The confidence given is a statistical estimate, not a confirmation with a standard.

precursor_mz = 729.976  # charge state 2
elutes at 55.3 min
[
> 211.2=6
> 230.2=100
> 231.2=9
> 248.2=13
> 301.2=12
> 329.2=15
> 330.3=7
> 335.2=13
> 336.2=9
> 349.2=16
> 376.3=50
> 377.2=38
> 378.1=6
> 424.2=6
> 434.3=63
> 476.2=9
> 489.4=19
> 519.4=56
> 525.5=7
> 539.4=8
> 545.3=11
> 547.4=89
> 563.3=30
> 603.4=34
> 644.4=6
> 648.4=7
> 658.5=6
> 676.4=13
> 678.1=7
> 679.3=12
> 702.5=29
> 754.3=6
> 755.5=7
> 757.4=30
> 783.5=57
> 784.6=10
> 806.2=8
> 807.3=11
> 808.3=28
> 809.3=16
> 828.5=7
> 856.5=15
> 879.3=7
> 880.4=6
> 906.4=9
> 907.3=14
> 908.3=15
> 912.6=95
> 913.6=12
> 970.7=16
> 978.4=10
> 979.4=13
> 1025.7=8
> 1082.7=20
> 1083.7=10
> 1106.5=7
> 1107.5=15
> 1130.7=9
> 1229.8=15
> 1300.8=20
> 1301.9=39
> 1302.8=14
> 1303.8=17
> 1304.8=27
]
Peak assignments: y(1) 376.3; y(2) 489.4; y(3) 603.4; y(4) 702.5; y(6) 912.6; y(7) 1025.7; y(8) 1082.7; b(2) 434.3; b(3) 547.4; b(4) 644.4; b(5) 757.4; b(6) 856.5; b(7) 970.7; a(1) 349.2; a(3) 519.4; a(6) 828.5; y(6) isotope 913.6
Best match: [+229.1629]-FGLPIVNLK[+229.1629] - 99%
Calculated monoisotopic mass: 1457.9376 Da
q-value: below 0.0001
From protein: Collagen alpha-1(XV) chain (Col15a1, O35206)
Protein's organism: Mus musculus
Observed mass: 1457.937 Da
Residues the ladder does not order: none

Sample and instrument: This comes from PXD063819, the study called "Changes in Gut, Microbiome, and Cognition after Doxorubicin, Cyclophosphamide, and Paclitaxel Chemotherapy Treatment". Species sampled: Mus musculus. Protease for the digest: trypsin. For these measurements the instrument was Orbitrap Eclipse. Low-resolution MS/MS; allow 0.5 m/z on fragment masses.